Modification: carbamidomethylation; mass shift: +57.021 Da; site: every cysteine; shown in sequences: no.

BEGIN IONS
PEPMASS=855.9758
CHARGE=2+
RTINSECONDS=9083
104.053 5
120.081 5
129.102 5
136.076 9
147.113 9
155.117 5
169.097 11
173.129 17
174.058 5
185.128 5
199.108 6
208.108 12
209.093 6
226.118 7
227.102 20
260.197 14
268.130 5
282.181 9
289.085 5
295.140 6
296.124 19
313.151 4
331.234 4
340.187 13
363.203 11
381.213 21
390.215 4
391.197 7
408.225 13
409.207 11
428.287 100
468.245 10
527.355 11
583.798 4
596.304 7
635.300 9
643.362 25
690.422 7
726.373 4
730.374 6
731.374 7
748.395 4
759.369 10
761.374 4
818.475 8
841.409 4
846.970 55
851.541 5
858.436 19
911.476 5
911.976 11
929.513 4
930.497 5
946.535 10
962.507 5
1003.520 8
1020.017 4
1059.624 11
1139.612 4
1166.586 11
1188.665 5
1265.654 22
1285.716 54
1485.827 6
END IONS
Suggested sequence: QPSLPELQQYVPALK
Conf.: near certain, 99%
Modifications: none
Elemental formula: C79H127N19O23
Mass error: +1.1 ppm
Share of listed intensity explained: 77%
Taxon: Homo sapiens
Measured neutral mass: 1709.937 Da
Residues whose order the peaks leave open: Q1-P2
Ions assigned:
129.10  y1-H2O
136.08  imm(Y)
147.11  y1
169.10  internal PA
185.13  internal AL
199.11  internal PE-CO
208.11  b2-H2O
209.09  b2-NH3
226.12  b2
227.10  internal PE
260.20  y2
282.18  internal PAL
295.14  b3-H2O
296.12  b3-NH3
313.15  b3
331.23  y3
340.19  internal LPE
391.20  internal QYV
408.23  b4-H2O
409.21  b4-NH3
428.29  y4
468.25  internal PELQ
527.36  y5
596.30  internal PELQQ
635.30  b6-NH3
643.36  y11^2
690.42  y6
748.40  b7-NH3
759.37  internal PELQQY
818.48  y7
846.97  p-H2O^2
929.51  y8-NH3
946.54  y8
1003.52  b9-H2O
1059.62  y9
1166.59  b10-H2O
1188.67  y10
1265.65  b11-H2O
1285.72  y11
1485.83  y13

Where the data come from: The sample analysed here came from Homo sapiens. Recorded for this sample: material: prostate tissue, FFPE radical prostatectomy; extract: whole cell protein extract, FASP digest; method: super-SILAC spike-in, SAX fractionation, Q Exactive. The proteins underwent trypsin digestion. The spectra were recorded with HCD fragmentation.